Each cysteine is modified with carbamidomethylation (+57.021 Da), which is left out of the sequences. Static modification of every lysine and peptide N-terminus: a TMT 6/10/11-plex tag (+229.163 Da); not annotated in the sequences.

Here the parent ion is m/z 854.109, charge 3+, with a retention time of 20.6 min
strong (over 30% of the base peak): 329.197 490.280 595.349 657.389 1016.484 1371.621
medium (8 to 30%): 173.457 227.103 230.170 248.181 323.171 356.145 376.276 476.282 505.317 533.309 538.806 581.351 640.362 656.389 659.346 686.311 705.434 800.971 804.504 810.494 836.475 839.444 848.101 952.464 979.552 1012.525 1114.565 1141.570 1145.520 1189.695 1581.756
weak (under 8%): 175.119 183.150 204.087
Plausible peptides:
1. RVGDPPQPLPEEPMEVQGAER	90%
Calculated monoisotopic mass: 2559.2954 Da; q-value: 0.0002; Protein's organism: Homo sapiens
Annotation: 175.119 = y1, 659.346 = y6, 1016.484 = y9, 1145.520 = y10, 1371.621 = y12, 686.311 = y12^2, 1581.756 = y14, 952.464 = y17^2, 657.389 = b4, 329.197 = b4^2, 979.552 = b7, 490.280 = b7^2, 538.806 = b8^2, 1189.695 = b9, 595.349 = b9^2, 640.362 = b4-17, 848.101 = p-18^3, 227.103 = PE internal, 323.171 = PPQ internal, 356.145 = PEE internal, 533.309 = PPQPL internal, 230.170 = tag ion

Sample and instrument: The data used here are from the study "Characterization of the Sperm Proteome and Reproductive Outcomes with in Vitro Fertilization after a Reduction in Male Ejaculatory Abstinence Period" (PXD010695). Species: Homo sapiens. Experimental condition: material: sperm from semen; clinical group: normal. enzyme=trypsin. Instrument = Orbitrap Fusion; fragmentation = HCD.